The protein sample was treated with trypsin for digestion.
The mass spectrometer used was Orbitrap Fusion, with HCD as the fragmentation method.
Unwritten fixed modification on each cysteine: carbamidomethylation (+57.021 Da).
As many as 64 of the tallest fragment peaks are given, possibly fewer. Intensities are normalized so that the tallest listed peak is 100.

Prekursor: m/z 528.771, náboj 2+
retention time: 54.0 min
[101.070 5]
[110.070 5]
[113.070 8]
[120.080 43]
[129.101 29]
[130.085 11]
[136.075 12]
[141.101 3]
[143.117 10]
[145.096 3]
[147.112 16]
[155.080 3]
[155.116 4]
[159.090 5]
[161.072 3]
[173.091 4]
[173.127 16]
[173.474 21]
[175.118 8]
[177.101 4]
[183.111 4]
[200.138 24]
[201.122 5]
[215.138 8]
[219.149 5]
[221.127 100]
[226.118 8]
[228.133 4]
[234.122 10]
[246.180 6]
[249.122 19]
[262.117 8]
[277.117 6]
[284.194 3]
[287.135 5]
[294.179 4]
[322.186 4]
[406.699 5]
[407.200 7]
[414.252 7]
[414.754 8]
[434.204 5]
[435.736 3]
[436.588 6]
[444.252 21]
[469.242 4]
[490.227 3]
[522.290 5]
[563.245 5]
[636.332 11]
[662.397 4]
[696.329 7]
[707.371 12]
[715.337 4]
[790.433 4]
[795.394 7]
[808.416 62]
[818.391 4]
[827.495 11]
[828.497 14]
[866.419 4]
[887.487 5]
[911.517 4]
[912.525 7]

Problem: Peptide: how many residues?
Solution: Number of residues: 9.

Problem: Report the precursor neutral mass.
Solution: Evaluating 2 × (m/z − 1.00728) gives 1055.527 Da.

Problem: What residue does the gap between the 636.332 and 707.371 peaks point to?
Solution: Subtraction gives 71.039, which matches the residue mass of alanine (A) (71.037).

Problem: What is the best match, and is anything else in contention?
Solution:
  TFTANFEVK, very strong

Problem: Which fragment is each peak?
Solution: 221.127 a2, 808.416 y7, 120.080 imm. F, 129.101 y1-H2O, 249.122 b2, 147.112 y1, 707.371 y6, 130.085 y1-NH3, 636.332 y5, 234.122 int. NF-CO, 262.117 int. NF, 277.117 int. FE, 246.180 y2, 522.290 y4, 434.204 int. FTAN, 287.135 int. TAN, 173.091 int. TA, 469.242 y8-H2O++, 145.096 int. TA-CO, 155.080 int. TA-H2O, 490.227 int. NFEV

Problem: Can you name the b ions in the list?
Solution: b2.

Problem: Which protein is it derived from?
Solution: Complement C3 (W8PGK7), residues 218 to 226 (other genes whose proteins hold it: 1).

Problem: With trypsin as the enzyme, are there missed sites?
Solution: No, none.

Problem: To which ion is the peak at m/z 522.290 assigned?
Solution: mz=522.290; ion=y4; description=the last 4 residues (FEVK), charge 1+